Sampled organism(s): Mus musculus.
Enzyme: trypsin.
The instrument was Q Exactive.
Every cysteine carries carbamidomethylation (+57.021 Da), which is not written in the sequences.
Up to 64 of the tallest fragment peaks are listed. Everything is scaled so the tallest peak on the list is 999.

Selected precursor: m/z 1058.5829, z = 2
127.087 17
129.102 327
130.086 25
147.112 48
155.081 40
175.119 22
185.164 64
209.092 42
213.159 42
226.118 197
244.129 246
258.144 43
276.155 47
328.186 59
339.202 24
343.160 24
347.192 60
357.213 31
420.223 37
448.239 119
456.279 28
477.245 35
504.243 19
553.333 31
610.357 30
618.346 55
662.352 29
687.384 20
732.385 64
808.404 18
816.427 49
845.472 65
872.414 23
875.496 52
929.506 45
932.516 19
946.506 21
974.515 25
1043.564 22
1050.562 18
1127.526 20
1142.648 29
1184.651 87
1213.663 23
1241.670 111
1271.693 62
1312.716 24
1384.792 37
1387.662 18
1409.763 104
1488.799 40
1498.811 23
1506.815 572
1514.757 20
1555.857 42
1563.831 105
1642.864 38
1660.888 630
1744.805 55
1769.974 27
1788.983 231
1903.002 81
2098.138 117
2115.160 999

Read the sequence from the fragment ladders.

From precursor m/z 1058.5829 and charge 2+, the neutral mass comes to 2115.151 Da.

Here is the y series, read from the C-terminus and starting from water plus a proton (19.018):
y1 147.112: +128.094 = K
y2 276.155: +129.043 = E
y3 347.192: +71.037 = A
y4 448.239: +101.047 = T
y6 618.346: +170.107 = maybe A + V, or G + L/I; order not shown
y7 732.385: +114.039 = N
y8 845.472: +113.087 = L/I
y9 974.515: +129.043 = E
y11 1184.651: +210.136 = maybe L/I + P; order not shown
y12 1241.670: +57.019 = G
y13 1312.716: +71.046 = A
y14 1409.763: +97.047 = P
y15 1506.815: +97.052 = P
y16 1563.831: +57.016 = G
y17 1660.888: +97.057 = P
y18 1788.983: +128.095 = K
Gap from the last y ion to MH+: 327.18 = a gap, left open

b ions: N-terminus first, starting mass one proton (1.007):
b2 213.159: +212.152 = maybe L/I + V; order not shown
b3 328.186: +115.027 = D
b4 456.279: +128.093 = K
b5 553.333: +97.054 = P
b6 610.357: +57.024 = G
b? 875.496: +265.139 = maybe H + K; order not shown
b? 932.516: +57.020 = G
b? 1142.648: +210.132 = maybe L/I + P; order not shown
b? 1271.693: +129.045 = E
b? 1384.792: +113.099 = L/I
b? 1555.857: +171.065 = maybe G + N; order not shown
b? 1769.974: +214.117 = maybe L/I + T; order not shown
Delta (MH+ - H2O - last b): 328.17 = a gap, left open

Between the cleavages of b 1555.857 and y 618.346, by the precursor mass: 57.04 = G
Between the cleavages of b 1555.857 and y 448.239, by the precursor mass: 113.07 = L/I

These singly charged ions give only part of the sequence: [gap 212.152]DKPGPPAG[gap 210.132]ELNGLTAEK. Leu and Ile weigh the same, so both are written L.

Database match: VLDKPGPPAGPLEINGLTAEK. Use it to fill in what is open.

The gap of 212.152 is VL, calculated 212.152.
The gap of 210.132 is PL, calculated 210.137.
Peptide mass: 2115.158 Da (calculated).

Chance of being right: 0.99
Annotated peaks: PG-CO internal at 127.087, y1-H2O at 129.102, y1-NH3 at 130.086, y1 at 147.112, PG internal at 155.081, a2 at 185.164, b2 at 213.159, PAG internal at 226.118, DK internal at 244.129, y2-H2O at 258.144, y2 at 276.155, b3 at 328.186, AGPL internal at 339.202, y3 at 347.192, LDK internal at 357.213, PGPPA internal at 420.223, y4 at 448.239, b4 at 456.279, PGPPAG internal at 477.245, b5 at 553.333, b6 at 610.357, y6 at 618.346, y7 at 732.385, y8 at 845.472, b9 at 875.496, b10 at 932.516, y9 at 974.515, b12 at 1142.648, y11 at 1184.651, y12 at 1241.670, b13 at 1271.693, y13 at 1312.716, b14 at 1384.792, y14 at 1409.763, y15-H2O at 1488.799, b15 at 1498.811, y15 at 1506.815, b16 at 1555.857, y16 at 1563.831, y17-H2O at 1642.864, y17 at 1660.888, b18 at 1769.974, y18 at 1788.983